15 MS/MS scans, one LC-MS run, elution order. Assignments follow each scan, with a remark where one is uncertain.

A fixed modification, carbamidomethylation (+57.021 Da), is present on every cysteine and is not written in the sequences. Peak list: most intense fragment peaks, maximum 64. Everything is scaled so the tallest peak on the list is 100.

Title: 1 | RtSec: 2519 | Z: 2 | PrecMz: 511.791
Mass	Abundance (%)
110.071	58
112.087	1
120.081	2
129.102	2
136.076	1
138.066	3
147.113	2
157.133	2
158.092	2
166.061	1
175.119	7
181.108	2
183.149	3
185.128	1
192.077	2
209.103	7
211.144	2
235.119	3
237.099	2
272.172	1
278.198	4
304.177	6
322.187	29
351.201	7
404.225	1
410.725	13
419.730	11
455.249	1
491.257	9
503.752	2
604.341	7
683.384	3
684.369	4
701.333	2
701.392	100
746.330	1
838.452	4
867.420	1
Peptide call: IAHPISSAAR
Est. probability: 0.99
Molecular formula: C44H75N15O13; Cleavages seen: 7 of 9; Order taken from the database: S7-A9
What each peak is: 110.071 -> Imm-H; 112.087 -> Imm-R-NH3; 157.133 -> a2; 158.092 -> y1-NH3; 175.119 -> y1; 181.108 -> internal AH-CO; 183.149 -> internal PI-CO; 185.128 -> b2; 209.103 -> internal AH; 211.144 -> internal PI; 235.119 -> internal HP; 304.177 -> b3-H2O; 322.187 -> b3; 351.201 -> y7++; 404.225 -> y4; 410.725 -> y8-H2O++; 419.730 -> y8++; 455.249 -> y9++; 491.257 -> y5; 604.341 -> y6; 683.384 -> y7-H2O; 684.369 -> y7-NH3; 701.392 -> y7; 838.452 -> y8

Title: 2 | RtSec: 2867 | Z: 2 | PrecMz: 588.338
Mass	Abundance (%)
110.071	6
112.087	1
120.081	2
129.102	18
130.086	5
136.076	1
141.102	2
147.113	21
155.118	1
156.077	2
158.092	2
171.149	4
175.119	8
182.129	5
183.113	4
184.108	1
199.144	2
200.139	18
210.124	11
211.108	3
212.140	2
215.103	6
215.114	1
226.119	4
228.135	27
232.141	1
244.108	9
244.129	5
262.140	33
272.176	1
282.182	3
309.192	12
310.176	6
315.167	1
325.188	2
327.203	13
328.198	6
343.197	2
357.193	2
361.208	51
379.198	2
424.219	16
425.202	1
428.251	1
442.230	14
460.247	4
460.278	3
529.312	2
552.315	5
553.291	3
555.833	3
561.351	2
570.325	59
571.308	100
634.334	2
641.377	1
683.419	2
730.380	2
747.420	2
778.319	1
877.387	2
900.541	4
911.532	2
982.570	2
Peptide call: KADIIIAAM(ox)GR picked at isotope +1
Est. probability: 0.70
What each peak is: 112.087 -> Imm-R-NH3; 158.092 -> y1-NH3; 175.119 -> y1; 182.129 -> b2-H2O; 183.113 -> b2-NH3; 200.139 -> b2; 215.114 -> y2-NH3; 232.141 -> y2; 315.167 -> b3; 428.251 -> b4; 555.833 -> prec-CH4SO++; 634.334 -> y6; 683.419 -> y7-CH4SO; 747.420 -> y7; 911.532 -> y9-CH4SO; 982.570 -> y10-CH4SO

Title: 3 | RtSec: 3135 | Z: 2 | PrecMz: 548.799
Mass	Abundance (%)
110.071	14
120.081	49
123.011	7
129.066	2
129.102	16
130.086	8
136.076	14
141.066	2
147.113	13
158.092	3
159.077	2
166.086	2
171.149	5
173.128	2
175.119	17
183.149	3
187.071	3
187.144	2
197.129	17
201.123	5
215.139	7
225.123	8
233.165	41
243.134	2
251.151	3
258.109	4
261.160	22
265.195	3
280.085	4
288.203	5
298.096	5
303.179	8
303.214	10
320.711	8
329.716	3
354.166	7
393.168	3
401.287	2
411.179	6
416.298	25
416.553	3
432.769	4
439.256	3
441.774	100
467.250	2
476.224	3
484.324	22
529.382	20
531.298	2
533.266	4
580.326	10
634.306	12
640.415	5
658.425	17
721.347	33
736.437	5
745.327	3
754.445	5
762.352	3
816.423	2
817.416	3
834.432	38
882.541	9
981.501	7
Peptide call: LFLSTTEQR picked at isotope +2
Est. probability: 0.99
Molecular formula: C48H79N13O16; Cleavages seen: 6 of 8; Order taken from the database: S4-T5, T6-E7
What each peak is: 120.081 -> Imm-F; 158.092 -> y1-NH3; 175.119 -> y1; 233.165 -> a2; 261.160 -> b2; 303.179 -> y2; 533.266 -> y4; 721.347 -> y6; 816.423 -> y7-H2O; 834.432 -> y7; 981.501 -> y8

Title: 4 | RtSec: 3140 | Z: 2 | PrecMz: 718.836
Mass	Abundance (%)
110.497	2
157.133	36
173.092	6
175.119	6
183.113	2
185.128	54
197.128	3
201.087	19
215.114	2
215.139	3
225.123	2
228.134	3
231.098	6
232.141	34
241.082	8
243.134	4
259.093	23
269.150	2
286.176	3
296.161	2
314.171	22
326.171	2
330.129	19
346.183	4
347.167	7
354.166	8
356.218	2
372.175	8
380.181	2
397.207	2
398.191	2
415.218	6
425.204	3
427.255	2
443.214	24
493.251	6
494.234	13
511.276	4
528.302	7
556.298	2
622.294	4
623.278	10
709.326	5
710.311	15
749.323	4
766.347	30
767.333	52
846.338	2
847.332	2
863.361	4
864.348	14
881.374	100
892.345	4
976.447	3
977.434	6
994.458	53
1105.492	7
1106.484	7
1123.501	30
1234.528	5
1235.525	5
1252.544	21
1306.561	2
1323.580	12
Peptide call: LAEELNGSEFN(deam)GR
Est. probability: 0.95
Molecular formula: C60H93N17O24; Cleavages seen: 12 of 12; Order taken from the database: none
What each peak is: 157.133 -> a2; 173.092 -> internal AE-CO; 175.119 -> y1; 185.128 -> b2; 201.087 -> internal AE; 215.114 -> y2-NH3; 215.139 -> internal EL-CO; 225.123 -> internal EL-H2O; 228.134 -> internal LN; 231.098 -> internal EE-CO; 232.141 -> y2; 241.082 -> internal EE-H2O; 243.134 -> internal EL; 259.093 -> internal EE; 286.176 -> a3; 296.161 -> b3-H2O; 314.171 -> b3; 330.129 -> internal AEE; 347.167 -> y3; 354.166 -> internal EEL-H2O; 372.175 -> internal EEL; 415.218 -> a4; 425.204 -> b4-H2O; 443.214 -> b4; 494.234 -> y4; 528.302 -> a5; 556.298 -> b5; 623.278 -> y5; 710.311 -> y6; 749.323 -> y7-H2O; 767.333 -> y7; 863.361 -> y8-H2O; 864.348 -> y8-NH3; 881.374 -> y8; 976.447 -> y9-H2O; 977.434 -> y9-NH3; 994.458 -> y9; 1105.492 -> y10-H2O; 1106.484 -> y10-NH3; 1123.501 -> y10; 1234.528 -> y11-H2O; 1235.525 -> y11-NH3; 1252.544 -> y11; 1306.561 -> y12-NH3; 1323.580 -> y12

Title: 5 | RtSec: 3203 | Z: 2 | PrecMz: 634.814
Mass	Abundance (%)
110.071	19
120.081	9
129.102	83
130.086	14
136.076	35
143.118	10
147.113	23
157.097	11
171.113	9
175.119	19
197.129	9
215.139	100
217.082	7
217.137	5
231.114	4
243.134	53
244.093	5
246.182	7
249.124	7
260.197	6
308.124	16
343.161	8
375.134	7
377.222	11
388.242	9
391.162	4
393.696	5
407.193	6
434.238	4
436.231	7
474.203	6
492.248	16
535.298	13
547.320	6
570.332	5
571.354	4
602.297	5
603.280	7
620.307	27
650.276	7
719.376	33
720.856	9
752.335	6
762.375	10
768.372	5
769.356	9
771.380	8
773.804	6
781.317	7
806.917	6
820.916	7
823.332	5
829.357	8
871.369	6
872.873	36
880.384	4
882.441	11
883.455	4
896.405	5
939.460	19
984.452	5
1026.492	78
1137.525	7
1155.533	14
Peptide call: LESGYVQN(deam)MVK
Est. probability: 0.99
Molecular formula: C55H89N13O19S; Cleavages seen: 10 of 10; Order taken from the database: none
What each peak is: 129.102 -> y1-H2O; 130.086 -> y1-NH3; 136.076 -> Imm-Y; 147.113 -> y1; 215.139 -> a2; 217.082 -> internal ES; 231.114 -> internal MV; 243.134 -> b2; 244.093 -> internal QN(deam); 246.182 -> y2; 308.124 -> internal SGY; 343.161 -> internal VQN(deam); 375.134 -> internal QN(deam)M; 377.222 -> y3; 407.193 -> internal SGYV; 474.203 -> internal VQN(deam)M; 492.248 -> y4; 603.280 -> y5-NH3; 620.307 -> y5; 719.376 -> y6; 882.441 -> y7; 939.460 -> y8; 1026.492 -> y9; 1137.525 -> y10-H2O; 1155.533 -> y10

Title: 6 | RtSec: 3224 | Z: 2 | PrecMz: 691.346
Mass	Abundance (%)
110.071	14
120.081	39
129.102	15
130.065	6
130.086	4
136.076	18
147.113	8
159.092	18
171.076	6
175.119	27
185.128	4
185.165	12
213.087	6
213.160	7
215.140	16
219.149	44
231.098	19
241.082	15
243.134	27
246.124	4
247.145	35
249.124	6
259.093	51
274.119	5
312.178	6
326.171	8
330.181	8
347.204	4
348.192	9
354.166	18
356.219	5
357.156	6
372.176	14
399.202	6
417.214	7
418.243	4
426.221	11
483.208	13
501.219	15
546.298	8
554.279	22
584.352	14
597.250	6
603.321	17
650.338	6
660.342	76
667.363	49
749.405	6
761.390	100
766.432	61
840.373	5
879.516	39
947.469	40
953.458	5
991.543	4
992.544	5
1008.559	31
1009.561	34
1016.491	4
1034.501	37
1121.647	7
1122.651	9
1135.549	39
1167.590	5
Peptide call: VFTSWTGGGAAASR(me)
Est. probability: 0.30
What each peak is: 120.081 -> Imm-F; 159.092 -> Imm-W; 219.149 -> a2; 246.124 -> internal SW-CO; 247.145 -> b2; 249.124 -> internal FT; 274.119 -> internal SW; 330.181 -> b3-H2O; 347.204 -> y3; 348.192 -> b3; 417.214 -> b4-H2O; 418.243 -> y4; 546.298 -> y6; 603.321 -> y7; 660.342 -> y8; 761.390 -> y9; 947.469 -> y10; 1016.491 -> y11-H2O; 1034.501 -> y11; 1135.549 -> y12

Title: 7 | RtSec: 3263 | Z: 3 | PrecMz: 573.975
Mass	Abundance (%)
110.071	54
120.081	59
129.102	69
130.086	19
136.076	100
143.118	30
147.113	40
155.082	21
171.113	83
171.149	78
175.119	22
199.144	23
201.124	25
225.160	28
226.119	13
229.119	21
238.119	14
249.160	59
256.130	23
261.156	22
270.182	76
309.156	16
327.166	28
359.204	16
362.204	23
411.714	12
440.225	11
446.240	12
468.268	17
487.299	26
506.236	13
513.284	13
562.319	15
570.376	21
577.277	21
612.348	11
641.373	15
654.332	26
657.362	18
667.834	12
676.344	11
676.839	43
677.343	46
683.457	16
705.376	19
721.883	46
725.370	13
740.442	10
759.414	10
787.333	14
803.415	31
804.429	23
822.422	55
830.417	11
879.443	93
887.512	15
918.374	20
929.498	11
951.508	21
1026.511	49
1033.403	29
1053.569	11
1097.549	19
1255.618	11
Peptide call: LYEGRPNIVDSITNK picked at isotope +1
Est. probability: 0.99
Molecular formula: C75H123N21O25; Cleavages seen: 9 of 14; Order taken from the database: G4-N7, I8-V9, S11-I12
What each peak is: 129.102 -> y1-H2O; 130.086 -> y1-NH3; 136.076 -> Imm-Y; 147.113 -> y1; 249.160 -> a2; 261.156 -> y2; 362.204 -> y3; 440.225 -> internal EGRP; 506.236 -> internal YEGR; 562.319 -> y5; 657.362 -> y12++; 677.343 -> y6; 721.883 -> y13++; 803.415 -> y14++; 830.417 -> b7

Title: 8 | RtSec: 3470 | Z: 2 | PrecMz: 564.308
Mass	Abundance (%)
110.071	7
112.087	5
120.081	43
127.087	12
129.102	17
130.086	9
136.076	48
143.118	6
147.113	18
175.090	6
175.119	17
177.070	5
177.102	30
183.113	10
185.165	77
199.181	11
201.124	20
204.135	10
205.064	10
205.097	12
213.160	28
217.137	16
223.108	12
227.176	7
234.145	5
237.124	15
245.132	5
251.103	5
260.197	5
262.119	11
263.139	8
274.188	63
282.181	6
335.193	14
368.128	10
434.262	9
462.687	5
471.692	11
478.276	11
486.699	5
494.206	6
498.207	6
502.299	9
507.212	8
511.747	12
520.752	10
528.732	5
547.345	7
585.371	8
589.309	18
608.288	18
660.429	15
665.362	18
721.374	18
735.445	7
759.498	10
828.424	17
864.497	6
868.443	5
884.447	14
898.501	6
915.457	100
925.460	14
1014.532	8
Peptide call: M(ox)GYVLLVTSK picked at isotope +1
Est. probability: 0.90
Molecular formula: C51H87N11O15S; Cleavages seen: 8 of 9; Order taken from the database: M1-G2
What each peak is: 129.102 -> y1-H2O; 130.086 -> y1-NH3; 136.076 -> Imm-Y; 147.113 -> y1; 177.070 -> a2; 205.064 -> b2; 234.145 -> y2; 335.193 -> y3; 368.128 -> b3; 434.262 -> y4; 547.345 -> y5; 660.429 -> y6; 759.498 -> y7

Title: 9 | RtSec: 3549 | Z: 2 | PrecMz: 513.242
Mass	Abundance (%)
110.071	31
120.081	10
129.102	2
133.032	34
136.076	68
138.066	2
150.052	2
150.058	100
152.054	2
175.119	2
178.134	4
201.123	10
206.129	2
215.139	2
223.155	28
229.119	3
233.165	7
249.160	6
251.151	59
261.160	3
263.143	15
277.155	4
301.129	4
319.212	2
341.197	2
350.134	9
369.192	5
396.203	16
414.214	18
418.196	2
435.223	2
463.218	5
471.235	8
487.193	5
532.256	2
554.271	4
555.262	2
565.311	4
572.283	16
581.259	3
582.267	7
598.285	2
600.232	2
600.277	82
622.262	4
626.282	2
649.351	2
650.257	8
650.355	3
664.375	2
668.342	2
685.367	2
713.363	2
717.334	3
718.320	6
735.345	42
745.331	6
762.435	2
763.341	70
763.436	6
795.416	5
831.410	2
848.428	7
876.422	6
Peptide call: HLYGEYLM
Est. probability: 0.99
Molecular formula: C48H68N10O13S; Cleavages seen: 6 of 7; Order taken from the database: H1-L2
What each peak is: 110.071 -> Imm-H; 136.076 -> Imm-Y; 150.058 -> y1; 223.155 -> a2; 249.160 -> internal LY-CO; 251.151 -> b2; 263.143 -> y2; 277.155 -> internal LY; 350.134 -> internal YGE; 396.203 -> b3-H2O; 414.214 -> b3; 463.218 -> internal LYGE; 471.235 -> b4; 572.283 -> a5; 582.267 -> b5-H2O; 600.277 -> b5; 735.345 -> a6; 745.331 -> b6-H2O; 763.341 -> b6; 848.428 -> a7; 876.422 -> b7

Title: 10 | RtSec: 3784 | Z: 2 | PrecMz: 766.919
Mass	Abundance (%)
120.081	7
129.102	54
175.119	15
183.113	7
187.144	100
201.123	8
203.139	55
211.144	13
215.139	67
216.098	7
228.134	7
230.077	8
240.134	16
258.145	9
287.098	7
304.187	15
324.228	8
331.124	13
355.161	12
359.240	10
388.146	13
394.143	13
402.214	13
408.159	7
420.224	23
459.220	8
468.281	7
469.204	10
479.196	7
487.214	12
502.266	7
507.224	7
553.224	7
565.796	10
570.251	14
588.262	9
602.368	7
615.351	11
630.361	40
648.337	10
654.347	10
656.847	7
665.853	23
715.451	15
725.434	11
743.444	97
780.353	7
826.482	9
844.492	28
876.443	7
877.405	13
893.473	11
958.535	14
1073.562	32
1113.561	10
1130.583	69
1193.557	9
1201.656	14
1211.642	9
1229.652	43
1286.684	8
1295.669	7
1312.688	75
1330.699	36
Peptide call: KFGSPLITNDGVTIA
Est. probability: 0.99
Molecular formula: C69H113N17O22; Cleavages seen: 9 of 14; Order taken from the database: K1-S4, P5-L6, I14-A15
What each peak is: 120.081 -> Imm-F; 183.113 -> internal VT-H2O; 187.144 -> internal IT-CO; 201.123 -> internal VT; 203.139 -> y2; 211.144 -> internal PL; 215.139 -> internal IT; 216.098 -> internal TN; 230.077 -> internal ND; 240.134 -> internal GVT-H2O; 258.145 -> internal GVT; 287.098 -> internal NDG; 304.187 -> y3; 324.228 -> internal PLI; 331.124 -> internal TND; 388.146 -> internal TNDG; 402.214 -> b4-H2O; 420.224 -> b4; 565.796 -> b11++; 602.368 -> a6; 630.361 -> b6; 654.347 -> internal PLITND; 656.847 -> b13-H2O++; 665.853 -> b13++; 715.451 -> a7; 725.434 -> b7-H2O; 743.444 -> b7; 826.482 -> b8-H2O; 844.492 -> b8; 958.535 -> b9; 1073.562 -> b10; 1113.561 -> b11-NH3; 1130.583 -> b11; 1201.656 -> a12; 1211.642 -> b12-H2O; 1229.652 -> b12; 1312.688 -> b13-H2O; 1330.699 -> b13

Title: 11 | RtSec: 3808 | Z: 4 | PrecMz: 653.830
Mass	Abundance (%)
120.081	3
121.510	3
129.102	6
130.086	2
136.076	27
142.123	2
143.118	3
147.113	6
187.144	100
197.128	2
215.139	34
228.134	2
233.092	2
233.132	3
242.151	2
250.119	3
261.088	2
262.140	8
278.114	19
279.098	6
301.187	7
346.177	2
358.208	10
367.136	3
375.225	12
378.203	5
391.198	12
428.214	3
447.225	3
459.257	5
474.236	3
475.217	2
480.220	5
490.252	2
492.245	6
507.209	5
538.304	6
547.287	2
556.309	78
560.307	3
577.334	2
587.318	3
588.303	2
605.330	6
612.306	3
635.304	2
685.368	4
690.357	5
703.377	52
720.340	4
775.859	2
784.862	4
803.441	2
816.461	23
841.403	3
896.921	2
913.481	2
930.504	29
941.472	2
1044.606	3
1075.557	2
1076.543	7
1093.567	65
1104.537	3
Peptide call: N(deam)HNIPLLQIETDYSDADRQQIK
Est. probability: 0.55
Could also be: NHN(deam)IPLLQIETDYSDADRQQIK [0.35]
What each peak is, assuming the first: 129.102 -> y1-H2O; 130.086 -> y1-NH3; 136.076 -> Imm-Y; 147.113 -> y1; 367.136 -> b3; 480.220 -> b4; 587.318 -> b10++; 612.306 -> y10++; 690.357 -> b6; 720.340 -> y12++; 775.859 -> y13-H2O++; 784.862 -> y13++; 803.441 -> b7; 841.403 -> y14++; 896.921 -> y15-NH3++; 913.481 -> b8-H2O

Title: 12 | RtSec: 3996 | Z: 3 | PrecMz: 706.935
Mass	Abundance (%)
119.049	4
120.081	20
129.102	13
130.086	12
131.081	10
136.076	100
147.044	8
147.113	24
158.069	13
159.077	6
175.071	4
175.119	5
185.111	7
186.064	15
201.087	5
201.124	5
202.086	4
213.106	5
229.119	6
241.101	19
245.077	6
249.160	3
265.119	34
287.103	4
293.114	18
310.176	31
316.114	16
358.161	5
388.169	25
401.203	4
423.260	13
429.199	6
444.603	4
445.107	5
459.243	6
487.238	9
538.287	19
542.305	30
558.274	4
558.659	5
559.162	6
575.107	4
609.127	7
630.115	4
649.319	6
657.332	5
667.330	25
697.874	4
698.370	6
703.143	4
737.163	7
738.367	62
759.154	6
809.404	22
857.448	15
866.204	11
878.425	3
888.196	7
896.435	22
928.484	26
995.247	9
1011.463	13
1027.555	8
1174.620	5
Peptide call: YEFDEEELDSAAEDLYK, carrying an iron(III) ion in place of three protons (+52.911 Da) at an undetermined site
Est. probability: 0.90
What each peak is: 120.081 -> Imm-F; 129.102 -> y1-H2O; 130.086 -> y1-NH3; 131.081 -> internal SA-CO; 136.076 -> Imm-Y; 147.113 -> y1; 159.077 -> internal SA; 201.087 -> internal AE; 201.124 -> internal LD-CO; 229.119 -> internal LD; 245.077 -> internal ED; 265.119 -> a2; 293.114 -> b2; 310.176 -> y2; 316.114 -> internal AED; 358.161 -> internal ELD; 423.260 -> y3; 429.199 -> internal AEDL; 538.287 -> y4; 649.319 -> y5-H2O; 667.330 -> y5; 737.163 -> b5; 738.367 -> y6; 809.404 -> y7; 866.204 -> b6; 878.425 -> y8-H2O; 896.435 -> y8; 995.247 -> b7; 1011.463 -> y9

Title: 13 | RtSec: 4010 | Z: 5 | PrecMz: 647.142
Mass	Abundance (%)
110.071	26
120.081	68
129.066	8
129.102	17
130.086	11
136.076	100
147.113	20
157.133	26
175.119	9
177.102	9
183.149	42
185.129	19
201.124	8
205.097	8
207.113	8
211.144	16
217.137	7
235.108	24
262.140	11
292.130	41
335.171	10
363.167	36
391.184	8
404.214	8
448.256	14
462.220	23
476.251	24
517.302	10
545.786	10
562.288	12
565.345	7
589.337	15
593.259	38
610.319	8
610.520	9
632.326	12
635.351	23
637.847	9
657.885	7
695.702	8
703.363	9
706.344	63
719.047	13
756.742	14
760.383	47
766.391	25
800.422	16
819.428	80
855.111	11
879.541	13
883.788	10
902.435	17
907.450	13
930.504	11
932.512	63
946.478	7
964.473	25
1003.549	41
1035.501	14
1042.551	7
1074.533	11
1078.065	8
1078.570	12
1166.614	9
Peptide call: LAPLSTSYMIASHSSEELGQHLALHQLGLK
Est. probability: 0.90
Molecular formula: C143H231N39O44S; Cleavages seen: 12 of 29; Order taken from the database: L1-A2, P3-L4, S5-T6, S7-Y8, S12-H13, S14-L18, G19-Q20, H21-L22, A23-L29
What each peak is: 110.071 -> Imm-H; 129.102 -> y1-H2O; 130.086 -> y1-NH3; 136.076 -> Imm-Y; 147.113 -> y1; 157.133 -> a2; 185.129 -> b2; 565.345 -> y10++; 610.319 -> y28^5; 610.520 -> y28^5 isotope; 657.885 -> y12++; 719.047 -> y20+++; 756.742 -> y21+++; 800.422 -> y22+++; 879.541 -> y8; 883.788 -> y24+++; 930.504 -> y17++; 946.478 -> y26+++; 964.473 -> b9; 1042.551 -> y19++; 1078.065 -> y20++; 1078.570 -> y20++ isotope

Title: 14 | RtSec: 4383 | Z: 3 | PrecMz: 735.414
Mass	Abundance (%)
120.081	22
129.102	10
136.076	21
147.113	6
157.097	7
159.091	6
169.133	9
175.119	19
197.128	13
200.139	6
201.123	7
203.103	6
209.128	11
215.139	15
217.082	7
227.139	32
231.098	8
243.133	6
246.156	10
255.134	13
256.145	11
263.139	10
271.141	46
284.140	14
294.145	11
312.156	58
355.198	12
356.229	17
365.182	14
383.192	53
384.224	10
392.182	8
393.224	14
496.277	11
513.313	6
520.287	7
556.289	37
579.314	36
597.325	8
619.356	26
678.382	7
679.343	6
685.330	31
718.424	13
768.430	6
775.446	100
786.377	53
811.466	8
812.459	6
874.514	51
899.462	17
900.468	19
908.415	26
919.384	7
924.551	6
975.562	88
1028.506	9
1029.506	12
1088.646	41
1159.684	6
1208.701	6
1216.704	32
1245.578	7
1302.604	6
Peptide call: none found

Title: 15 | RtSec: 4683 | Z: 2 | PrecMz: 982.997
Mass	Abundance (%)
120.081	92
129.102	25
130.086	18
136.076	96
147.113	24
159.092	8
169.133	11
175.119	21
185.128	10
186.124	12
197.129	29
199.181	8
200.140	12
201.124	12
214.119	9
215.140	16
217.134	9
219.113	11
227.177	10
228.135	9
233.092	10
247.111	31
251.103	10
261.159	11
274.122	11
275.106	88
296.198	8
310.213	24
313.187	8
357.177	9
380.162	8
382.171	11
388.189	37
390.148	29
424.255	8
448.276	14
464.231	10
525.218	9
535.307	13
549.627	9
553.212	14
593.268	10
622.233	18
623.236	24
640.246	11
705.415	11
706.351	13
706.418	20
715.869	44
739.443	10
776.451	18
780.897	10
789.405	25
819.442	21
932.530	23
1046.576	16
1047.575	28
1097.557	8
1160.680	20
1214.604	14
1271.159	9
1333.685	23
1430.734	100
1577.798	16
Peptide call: CLIFPGTQDILLEAMSR picked at isotope +1
Est. probability: 0.90
Molecular formula: C86H142N22O26S2; Cleavages seen: 11 of 16; Order taken from the database: C1-L2, G6-T7, Q8-D9, A14-S16
What each peak is: 120.081 -> Imm-F; 175.119 -> y1; 274.122 -> b2; 357.177 -> internal QDI; 464.231 -> y4; 593.268 -> y5; 706.351 -> y6; 715.869 -> y13++; 780.897 -> y14-NH3++; 789.405 -> b7; 819.442 -> y7; 932.530 -> y8; 1333.685 -> y12; 1430.734 -> y13; 1577.798 -> y14

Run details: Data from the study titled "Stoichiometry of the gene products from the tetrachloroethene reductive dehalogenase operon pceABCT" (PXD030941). Taxon: Dehalobacter restrictus. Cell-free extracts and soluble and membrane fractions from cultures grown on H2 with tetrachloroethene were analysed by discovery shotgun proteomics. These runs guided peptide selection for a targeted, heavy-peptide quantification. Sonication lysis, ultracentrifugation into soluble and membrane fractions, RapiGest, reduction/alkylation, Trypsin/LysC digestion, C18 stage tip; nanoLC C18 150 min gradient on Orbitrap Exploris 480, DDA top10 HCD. The protease used was trypsin. Recorded with HCD fragmentation (instrument: Orbitrap Exploris 480).